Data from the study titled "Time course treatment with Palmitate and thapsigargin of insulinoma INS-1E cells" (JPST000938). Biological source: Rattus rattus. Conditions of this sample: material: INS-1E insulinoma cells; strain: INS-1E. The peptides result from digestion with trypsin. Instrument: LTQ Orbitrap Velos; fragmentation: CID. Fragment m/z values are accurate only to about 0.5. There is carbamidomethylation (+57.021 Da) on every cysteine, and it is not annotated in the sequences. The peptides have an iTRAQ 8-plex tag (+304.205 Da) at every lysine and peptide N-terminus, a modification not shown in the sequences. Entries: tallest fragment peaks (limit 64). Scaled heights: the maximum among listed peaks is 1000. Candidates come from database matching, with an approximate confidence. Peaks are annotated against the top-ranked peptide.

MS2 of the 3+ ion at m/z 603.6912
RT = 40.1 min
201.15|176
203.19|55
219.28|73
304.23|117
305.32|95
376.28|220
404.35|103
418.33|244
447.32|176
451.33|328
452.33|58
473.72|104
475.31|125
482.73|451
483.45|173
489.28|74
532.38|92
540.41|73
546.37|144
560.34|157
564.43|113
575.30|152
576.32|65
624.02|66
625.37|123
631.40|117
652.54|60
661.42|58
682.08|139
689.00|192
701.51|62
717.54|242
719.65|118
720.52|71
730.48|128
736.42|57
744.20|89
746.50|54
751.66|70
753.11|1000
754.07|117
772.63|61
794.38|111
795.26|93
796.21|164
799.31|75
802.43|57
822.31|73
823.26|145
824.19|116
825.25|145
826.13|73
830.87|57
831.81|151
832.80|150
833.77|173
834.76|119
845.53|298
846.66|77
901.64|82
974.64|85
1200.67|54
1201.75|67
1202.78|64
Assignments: 451.33 = y1 +K, 304.23 = y2^2 +R, 736.42 = y3 +E, 418.33 = y4^2 +V, 482.73 = y5^2 +E, 540.41 = y6^2 +D, 625.37 = y8^2 +AV, 682.08 = y9^2 +L, 717.54 = y10^2 +A, 376.28 = b1 +A, 447.32 = b2 +A, 560.34 = b3 +L, 631.40 = b4 +A, 730.48 = b5 +V, 845.53 = b6 +D, 974.64 = b7 +E, 532.38 = a3, 452.33 = y1 isotope, 846.66 = b6 isotope
Peptide matches:
- AALAVDEVERK (99%)
Elemental formula: C65[13C]14H137N21[15N]2O24; Theoretical neutral mass: 1808.0617 Da; Precursor error: -5.5 ppm; Intensity explained: 37%; Precursor neutral mass: 1808.052 Da; Order taken from the database: none